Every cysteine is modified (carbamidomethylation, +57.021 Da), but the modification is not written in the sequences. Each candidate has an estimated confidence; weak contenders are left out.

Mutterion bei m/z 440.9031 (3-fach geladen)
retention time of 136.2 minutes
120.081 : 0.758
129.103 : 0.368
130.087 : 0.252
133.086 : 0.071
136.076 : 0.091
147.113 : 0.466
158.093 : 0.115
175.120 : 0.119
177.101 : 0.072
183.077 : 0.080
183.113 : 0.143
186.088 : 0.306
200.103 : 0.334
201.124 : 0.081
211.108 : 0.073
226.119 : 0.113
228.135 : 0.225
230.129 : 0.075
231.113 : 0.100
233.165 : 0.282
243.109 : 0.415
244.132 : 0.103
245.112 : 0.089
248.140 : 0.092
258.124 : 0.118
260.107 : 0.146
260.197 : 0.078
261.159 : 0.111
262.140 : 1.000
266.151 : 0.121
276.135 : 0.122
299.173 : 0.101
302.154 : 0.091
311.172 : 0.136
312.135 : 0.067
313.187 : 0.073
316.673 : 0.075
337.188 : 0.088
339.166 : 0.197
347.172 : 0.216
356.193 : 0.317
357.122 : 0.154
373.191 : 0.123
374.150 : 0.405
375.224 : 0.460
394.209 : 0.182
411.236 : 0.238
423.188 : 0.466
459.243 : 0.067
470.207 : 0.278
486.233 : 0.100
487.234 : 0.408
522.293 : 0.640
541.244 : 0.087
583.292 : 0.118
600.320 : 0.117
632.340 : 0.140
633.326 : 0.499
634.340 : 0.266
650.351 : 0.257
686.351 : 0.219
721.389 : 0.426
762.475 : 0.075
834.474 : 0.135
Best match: INAGMLAQFIDK (prob. 99%)
Bonds covered: 10 of 11 | Protein match: Replication protein A 14 kDa subunit (RPA3, P35244) | Organism: Homo sapiens
Fragment matches: [(120.081, "imm. F"), (129.103, "y1-H2O"), (130.087, "y1-NH3"), (147.113, "y1"), (158.093, "int NA-CO"), (186.088, "int NA"), (200.103, "int AQ"), (211.108, "b2-NH3"), (228.135, "b2"), (233.165, "int FI-CO"), (243.109, "int NAG"), (244.132, "y2-H2O"), (245.112, "y2-NH3"), (248.140, "int QF-CO"), (260.107, "int AGM"), (261.159, "int FI"), (262.140, "y2"), (276.135, "int QF"), (299.173, "b3"), (302.154, "int GML"), (313.187, "int LAQ"), (316.673, "y5-H2O 2+"), (339.166, "b4-NH3"), (347.172, "int AQF"), (356.193, "b4"), (373.191, "int AGML"), (374.150, "int NAGM"), (375.224, "y3"), (470.207, "b5-NH3"), (487.234, "b5"), (522.293, "y4"), (583.292, "b6-NH3"), (600.320, "b6"), (632.340, "y5-H2O"), (633.326, "y5-NH3"), (650.351, "y5"), (721.389, "y6"), (834.474, "y7")]

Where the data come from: Taxonomy: Homo sapiens. Recorded for this sample: run type: fraction series; strain: HEK293; material: cells; dose: 250 µg peptide; fraction: 04. Peptides were produced with trypsin as the protease. Fragmented by HCD.